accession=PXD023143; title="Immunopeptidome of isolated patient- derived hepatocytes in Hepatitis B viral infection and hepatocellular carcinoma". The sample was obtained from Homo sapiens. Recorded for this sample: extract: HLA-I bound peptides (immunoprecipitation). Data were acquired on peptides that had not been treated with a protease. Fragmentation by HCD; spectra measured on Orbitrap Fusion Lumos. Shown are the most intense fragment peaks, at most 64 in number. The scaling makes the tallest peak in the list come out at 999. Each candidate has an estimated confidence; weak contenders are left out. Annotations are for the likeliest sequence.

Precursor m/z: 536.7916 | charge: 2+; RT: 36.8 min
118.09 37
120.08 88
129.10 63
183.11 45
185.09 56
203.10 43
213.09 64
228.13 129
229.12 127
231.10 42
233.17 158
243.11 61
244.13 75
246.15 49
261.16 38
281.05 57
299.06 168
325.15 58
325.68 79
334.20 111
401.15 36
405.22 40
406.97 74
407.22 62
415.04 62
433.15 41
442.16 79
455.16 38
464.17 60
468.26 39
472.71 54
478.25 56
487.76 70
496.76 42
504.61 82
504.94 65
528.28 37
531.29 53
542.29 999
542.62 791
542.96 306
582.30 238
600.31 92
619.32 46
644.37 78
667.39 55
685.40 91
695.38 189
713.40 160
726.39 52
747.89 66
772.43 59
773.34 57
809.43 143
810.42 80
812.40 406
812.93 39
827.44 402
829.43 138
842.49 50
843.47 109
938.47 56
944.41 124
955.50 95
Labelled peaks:
  118.09 y1
  246.15 y2
  842.49 y7
  231.10 b2
  600.31 b5
  713.40 b6
  827.44 b7
  955.50 b8
  478.25 b8^2+
  228.13 y2-H2O
  229.12 y2-NH3
  726.39 y6-NH3
  213.09 b2-H2O
  468.26 b4-H2O
  582.30 b5-H2O
  695.38 b6-H2O
  809.43 b7-H2O
  405.22 b7-H2O^2+
  938.47 b8-NH3
  203.10 a2
  685.40 a6
  528.28 p-NH3^2+
Potential peptides:
1. ETVRNINQV, firm, 99%
Mods: none
Molecular formula: C44H77N15O16
Calculated monoisotopic mass: 1071.5673 Da
Precursor mass error: +1.3 ppm
Bonds covered: 5 of 8
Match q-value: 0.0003